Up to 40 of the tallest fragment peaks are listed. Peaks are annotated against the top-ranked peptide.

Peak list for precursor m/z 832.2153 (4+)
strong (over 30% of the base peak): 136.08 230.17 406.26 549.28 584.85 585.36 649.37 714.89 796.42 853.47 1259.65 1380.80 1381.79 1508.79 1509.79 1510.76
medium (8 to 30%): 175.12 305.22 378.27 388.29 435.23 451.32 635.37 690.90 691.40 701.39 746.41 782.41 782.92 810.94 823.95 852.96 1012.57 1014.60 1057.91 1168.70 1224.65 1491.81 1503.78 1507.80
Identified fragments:
175.12 y1 +R
435.23 y3 +PY
1380.80 y9
690.90 y9^2+
1168.70 b6
584.85 b6^2+
649.37 b7^2+ +E
714.89 b8^2+ +M
796.42 b9^2+ +Y
852.96 b10^2+ +L
1491.81 y10-17
746.41 y10-17^2+
136.08 imm(Y)
305.22 cleaved tag
691.40 y9^2+ M+1
853.47 b10^2+ M+1
1381.79 y9 M+1
Interpretation: [+304.2071]-K[+304.2071]GGETSEMYLIQPDTSIK[+304.2071]PYR
Confidence: 90%
Modified residues: a TMTpro tag on the N-terminus, a TMTpro tag on K1 and a TMTpro tag on K18; Molecular formula: C130[13C]21H244N30[15N]6O44S; Theoretical neutral mass: 3324.8209 Da; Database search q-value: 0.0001; Source protein: Fibrinogen beta chain (Fgb, Q8K0E8); Location: 237-257; Measured neutral mass: 3324.832 Da

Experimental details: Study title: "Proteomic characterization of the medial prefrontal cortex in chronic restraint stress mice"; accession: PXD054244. Taxonomy: Mus musculus. Experimental condition: material: medial prefrontal cortex. For digestion, trypsin was used. Run on Orbitrap Fusion Lumos.